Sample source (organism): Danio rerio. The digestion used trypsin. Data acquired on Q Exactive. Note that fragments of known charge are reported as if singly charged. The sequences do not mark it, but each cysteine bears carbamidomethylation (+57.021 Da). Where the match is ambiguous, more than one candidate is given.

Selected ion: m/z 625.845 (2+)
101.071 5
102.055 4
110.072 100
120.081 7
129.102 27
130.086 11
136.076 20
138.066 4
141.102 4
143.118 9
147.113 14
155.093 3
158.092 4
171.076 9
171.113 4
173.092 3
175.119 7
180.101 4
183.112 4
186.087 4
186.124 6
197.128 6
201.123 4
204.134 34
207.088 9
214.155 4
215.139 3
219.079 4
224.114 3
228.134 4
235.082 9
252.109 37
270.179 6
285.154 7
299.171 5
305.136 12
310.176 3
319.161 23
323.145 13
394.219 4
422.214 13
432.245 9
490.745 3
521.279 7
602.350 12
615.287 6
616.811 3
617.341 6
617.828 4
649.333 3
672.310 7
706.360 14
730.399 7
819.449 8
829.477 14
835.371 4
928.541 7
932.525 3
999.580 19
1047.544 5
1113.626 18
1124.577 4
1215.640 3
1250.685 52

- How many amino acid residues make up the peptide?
  12 residues in total.

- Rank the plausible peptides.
  HNAVVQGLIDGK (near certain)

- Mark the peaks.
  110.072	imm(H)
1250.685	precursor
252.109	b2
204.134	y2
129.102	y1-18
319.161	y3
999.580	y10
1113.626	y11
706.360	b7
829.477	y8
147.113	y1
422.214	b4
323.145	b3
305.136	b3-18
602.350	y6
130.086	y1-17
235.082	b2-17
432.245	y4
143.118	int(AV-28)
819.449	b8
730.399	y7
521.279	b5
928.541	y9
285.154	int(NAV)
617.341	precursor-17(2+)
186.124	y2-18
270.179	int(AVV)
101.071	imm(Q)
1047.544	b10
299.171	int(QGL)
186.087	int(NA)
228.134	int(VQ)
158.092	int(NA-28)
171.113	int(AV)
394.219	a4
224.114	a2
649.333	b6
932.525	b9

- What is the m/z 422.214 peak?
  It is b4 at m/z 422.214: the first 4 residues (HNAV), charge 1+.

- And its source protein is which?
  Titin isoform X1 (ttn.2, A0AC58GHF7), residues 15369 to 15380.